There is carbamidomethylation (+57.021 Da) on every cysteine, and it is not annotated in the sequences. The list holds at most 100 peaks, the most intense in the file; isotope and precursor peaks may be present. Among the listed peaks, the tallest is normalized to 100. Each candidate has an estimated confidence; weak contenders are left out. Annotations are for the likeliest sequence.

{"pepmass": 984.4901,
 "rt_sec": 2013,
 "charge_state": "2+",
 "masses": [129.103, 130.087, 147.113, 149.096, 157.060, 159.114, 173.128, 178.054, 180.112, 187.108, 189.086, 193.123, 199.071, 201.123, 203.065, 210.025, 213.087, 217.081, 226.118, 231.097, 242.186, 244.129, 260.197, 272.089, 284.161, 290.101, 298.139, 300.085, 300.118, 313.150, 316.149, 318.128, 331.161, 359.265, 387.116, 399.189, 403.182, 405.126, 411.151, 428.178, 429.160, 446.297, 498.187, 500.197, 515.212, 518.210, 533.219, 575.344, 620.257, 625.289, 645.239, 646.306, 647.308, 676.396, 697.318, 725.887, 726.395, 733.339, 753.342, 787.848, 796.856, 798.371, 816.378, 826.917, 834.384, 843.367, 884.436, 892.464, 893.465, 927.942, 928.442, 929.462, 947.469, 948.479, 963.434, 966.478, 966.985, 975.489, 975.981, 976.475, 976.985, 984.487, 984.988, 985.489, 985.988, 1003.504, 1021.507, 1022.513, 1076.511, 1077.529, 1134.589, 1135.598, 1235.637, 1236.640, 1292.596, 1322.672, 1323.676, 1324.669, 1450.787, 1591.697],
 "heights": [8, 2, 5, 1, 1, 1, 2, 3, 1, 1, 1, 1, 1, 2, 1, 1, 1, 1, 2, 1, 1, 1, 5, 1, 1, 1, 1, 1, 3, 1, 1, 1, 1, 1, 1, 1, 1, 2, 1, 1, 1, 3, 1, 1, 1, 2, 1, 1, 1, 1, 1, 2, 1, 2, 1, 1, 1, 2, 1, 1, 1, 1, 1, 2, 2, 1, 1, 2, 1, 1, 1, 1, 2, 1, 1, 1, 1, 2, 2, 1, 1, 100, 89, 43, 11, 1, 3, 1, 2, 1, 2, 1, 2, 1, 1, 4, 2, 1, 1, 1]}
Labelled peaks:
ion	m/z
y1	147.11
y2	260.20
y3	359.27
y4	446.30
y5	575.34
y6	676.40
y8	892.46
y9	1021.51
y10	1134.59
y11	1235.64
y12	1322.67
y13^2	725.89
y15^2	826.92
y16^2	884.44
y17^2	927.94
b2	201.12
b3	316.15
b4	403.18
b5	518.21
b6	646.31
b7	733.34
b8	834.38
b9	947.47
b10	1076.51
b12	1292.60
b13^2	697.32
y1-18	129.10
y1-17	130.09
y2-18	242.19
y9-18	1003.50
b3-18	298.14
b5-18	500.20
b8-18	816.38
b9-18	929.46
b15-18	1591.70
a2	173.13
prec-18^2	975.49
prec^2	984.49
int. SV-28	159.11
int. SV	187.11
int. ST	189.09
int. ES-18	199.07
int. SD	203.07
int. ET-18	213.09
int. ES	217.08
int. ET	231.10
int. DK	244.13
int. SDS-18	272.09
int. SDS	290.10
int. SET-18	300.12
int. SDK-18	313.15
int. SET	318.13
int. SDK	331.16
int. SDSD	405.13
b6 13C	647.31
y13^2 13C	726.40
y8 13C	893.47
y17^2 13C	928.44
b9 13C	948.48
prec^2 13C	984.99
prec^2 13C2	985.49
prec^2 13C3	985.99
y9 13C	1022.51
y10 13C	1135.60
y11 13C	1236.64
y12 13C	1323.68
y12 13C2	1324.67
Peptide call: ISDSDKSTIESETESVLK
Certainty: 99%
Other candidates: none in contention
PTMs: none
Molecular formula: C81H138N20O36
Precursor error: +3.8 ppm
Explained intensity: 93%
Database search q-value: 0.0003
Protein: Heat shock cognate 70 kDa protein 1 (hspB, P36415)
Stretches of unproven order: S11-E12

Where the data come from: Biological source: Dictyostelium discoideum. The sample: strain: AX3; genotype: wild type; treatment: immunoprecipitation with anti-O-Ser-fucose antibody; extract: anti-FOS immunoprecipitate. The protein sample was treated with trypsin for digestion. Recorded with HCD fragmentation (instrument: Q Exactive Plus).